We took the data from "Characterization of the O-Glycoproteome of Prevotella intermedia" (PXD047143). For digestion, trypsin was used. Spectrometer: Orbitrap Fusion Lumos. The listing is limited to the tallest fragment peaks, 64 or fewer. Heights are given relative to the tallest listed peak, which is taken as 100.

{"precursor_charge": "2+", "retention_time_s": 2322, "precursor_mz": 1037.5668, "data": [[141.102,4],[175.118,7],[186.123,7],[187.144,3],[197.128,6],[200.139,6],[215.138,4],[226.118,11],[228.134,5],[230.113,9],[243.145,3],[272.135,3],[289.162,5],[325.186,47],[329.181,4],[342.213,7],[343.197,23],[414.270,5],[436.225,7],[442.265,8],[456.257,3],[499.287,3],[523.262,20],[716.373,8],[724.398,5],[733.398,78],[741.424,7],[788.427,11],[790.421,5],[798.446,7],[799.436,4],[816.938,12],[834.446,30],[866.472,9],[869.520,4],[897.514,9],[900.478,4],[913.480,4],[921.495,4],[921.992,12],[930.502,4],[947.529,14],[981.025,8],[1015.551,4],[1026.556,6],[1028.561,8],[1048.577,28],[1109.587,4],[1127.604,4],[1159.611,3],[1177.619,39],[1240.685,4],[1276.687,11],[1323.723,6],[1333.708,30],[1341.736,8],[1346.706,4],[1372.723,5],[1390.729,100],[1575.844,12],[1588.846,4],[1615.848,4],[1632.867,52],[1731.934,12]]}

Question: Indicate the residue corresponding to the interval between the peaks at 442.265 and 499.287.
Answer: Observed 57.022, residue mass 57.021, matched to glycine (G).

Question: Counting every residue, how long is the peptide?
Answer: Its length is 19 residues.

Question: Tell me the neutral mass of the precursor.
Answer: 2073.119 Da = 2 × (m/z − 1.00728).

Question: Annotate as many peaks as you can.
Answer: y1 = 175.118, a2 = 187.144, b2-H2O = 197.128, internal QV-CO = 200.139, b2 = 215.138, internal QV = 228.134, internal TQ = 230.113, internal GK(+57.02) = 243.145, y2-NH3 = 272.135, y2 = 289.162, b3-H2O = 325.186, internal TQV = 329.181, internal VGK(+57.02) = 342.213, b3 = 343.197, a4 = 414.270, y3 = 436.225, b4 = 442.265, b5 = 499.287, y4 = 523.262, y6-NH3 = 716.373, b7-NH3 = 724.398, y6 = 733.398, b7 = 741.424, y14^2 = 788.427, b8 = 798.446, y15^2 = 816.938, y7 = 834.446, y16^2 = 866.472, a9 = 869.520, b9 = 897.514, y17-H2O^2 = 921.495, y17-NH3^2 = 921.992, y17^2 = 930.502, y8 = 947.529, y18^2 = 981.025, b10 = 1026.556, p-H2O^2 = 1028.561, y9 = 1048.577, b11-H2O = 1109.587, b11 = 1127.604, y10-H2O = 1159.611, y10 = 1177.619, b12 = 1240.685, y11 = 1276.687, b13-H2O = 1323.723, y12 = 1333.708, b13 = 1341.736, y13-H2O = 1372.723, y13 = 1390.729, y14 = 1575.844, y15-NH3 = 1615.848, y15 = 1632.867, y16 = 1731.934

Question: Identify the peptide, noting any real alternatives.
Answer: ITQVGK(+57.02)GGVETLTPISFNR, probability 0.90

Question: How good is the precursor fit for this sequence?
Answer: Expected m/z 1037.5682; deviation -1.4 ppm.

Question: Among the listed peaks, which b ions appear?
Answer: b2, b3, b4, b5, b7, b8, b9, b10, b11, b12 and b13.